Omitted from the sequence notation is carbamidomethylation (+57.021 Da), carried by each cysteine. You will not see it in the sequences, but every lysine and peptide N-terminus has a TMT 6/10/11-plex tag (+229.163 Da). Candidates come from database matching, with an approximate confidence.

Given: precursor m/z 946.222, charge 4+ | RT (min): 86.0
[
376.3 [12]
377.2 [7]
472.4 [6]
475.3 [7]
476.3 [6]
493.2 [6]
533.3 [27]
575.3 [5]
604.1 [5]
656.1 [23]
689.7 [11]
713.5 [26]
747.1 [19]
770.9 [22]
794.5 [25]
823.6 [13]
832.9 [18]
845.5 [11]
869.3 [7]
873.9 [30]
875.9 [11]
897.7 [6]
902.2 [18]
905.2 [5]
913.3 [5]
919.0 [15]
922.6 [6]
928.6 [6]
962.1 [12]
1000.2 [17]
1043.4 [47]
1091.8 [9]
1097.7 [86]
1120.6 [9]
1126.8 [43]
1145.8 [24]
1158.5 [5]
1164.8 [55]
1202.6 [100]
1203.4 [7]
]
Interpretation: KSPATPQAKPDGVTATAADEEEDEYSGGLC (confidence 90%)
Modifications: only the fixed ones
Elemental formula: C152[13C]12H260N37[15N]3O59S
Theoretical neutral mass: 3780.8609 Da
Share of listed intensity explained: 20%
Bond coverage: 8 of 29
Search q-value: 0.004
Protein: Gamma-soluble NSF attachment protein (NAPG, Q99747)
Position in protein: 283-312
Assignments:
- 493.2: y5
- 656.1: y6
- 1158.5: y10
- 472.4: b5++
- 905.2: b11++
- 747.1: b16+++
- 832.9: b19+++
- 1000.2: b23+++
- 1043.4: b24+++
- 475.3: y5-H2O

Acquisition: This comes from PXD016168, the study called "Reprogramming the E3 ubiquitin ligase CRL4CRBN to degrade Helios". This sample is of Homo sapiens origin. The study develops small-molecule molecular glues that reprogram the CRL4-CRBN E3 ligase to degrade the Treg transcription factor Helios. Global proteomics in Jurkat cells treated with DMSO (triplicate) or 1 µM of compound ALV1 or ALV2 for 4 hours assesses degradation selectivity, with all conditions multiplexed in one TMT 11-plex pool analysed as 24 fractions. Recorded for this sample: run type: fraction series; strain: Jurkat; material: cells; health: T-cell acute lymphoblastic leukemia cell line; time: 4 hours; tmt channels: vehicle (DMSO) x3, ALV1 1 µM, ALV2 1 µM; fraction: 7. Proteins were proteolysed with trypsin. The instrument was Orbitrap Fusion Lumos, and the fragmentation method was CID. Low-resolution MS/MS; allow 0.5 m/z on fragment masses.